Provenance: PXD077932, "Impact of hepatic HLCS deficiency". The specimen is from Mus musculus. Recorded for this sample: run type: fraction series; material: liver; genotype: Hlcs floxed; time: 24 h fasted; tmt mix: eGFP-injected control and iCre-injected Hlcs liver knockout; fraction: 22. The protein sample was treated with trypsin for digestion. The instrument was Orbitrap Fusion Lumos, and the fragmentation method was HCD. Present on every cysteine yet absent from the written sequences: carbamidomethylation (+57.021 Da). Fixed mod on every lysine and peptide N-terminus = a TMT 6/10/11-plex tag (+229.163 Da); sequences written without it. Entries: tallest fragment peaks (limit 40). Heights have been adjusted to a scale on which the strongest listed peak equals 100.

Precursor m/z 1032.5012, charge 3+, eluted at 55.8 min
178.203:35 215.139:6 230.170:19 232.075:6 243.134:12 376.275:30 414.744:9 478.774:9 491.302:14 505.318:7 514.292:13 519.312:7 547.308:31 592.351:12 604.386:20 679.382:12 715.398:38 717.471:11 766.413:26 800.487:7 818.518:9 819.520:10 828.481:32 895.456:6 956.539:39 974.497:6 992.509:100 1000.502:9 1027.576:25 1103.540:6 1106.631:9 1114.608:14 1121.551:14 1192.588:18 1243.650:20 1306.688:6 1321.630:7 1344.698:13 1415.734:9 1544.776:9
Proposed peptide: GPYPALQASETAEETEAEPESSSEK, probability 0.99
Modified residues: only the fixed ones; Precursor error: -1.8 ppm; Explained intensity: 74%; Cleavages seen: 20 of 24; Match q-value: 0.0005; From protein: Triacylglycerol hydrolase DDHD2 (Ddhd2, Q80Y98); Position in protein: 593-617; Protein's organism: Mus musculus; Order not fixed by the main ion series: G1-Y3, P4-A5, E14-T15
Annotated peaks:
* 376.275 = y1+
* 505.318 = y2+
* 592.351 = y3+
* 679.382 = y4+
* 766.413 = y5+
* 895.456 = y6+
* 992.509 = y7+
* 1121.551 = y8+
* 1192.588 = y9+
* 1321.630 = y10+
* 547.308 = b3+
* 715.398 = b5+
* 828.481 = b6+
* 956.539 = b7+
* 1027.576 = b8+
* 1114.608 = b9+
* 1243.650 = b10+
* 1344.698 = b11+
* 1415.734 = b12+
* 1544.776 = b13+
* 974.497 = y7-H2O+
* 1103.540 = y8-H2O+
* 519.312 = a3+
* 800.487 = a6+
* 230.170 = cleaved tag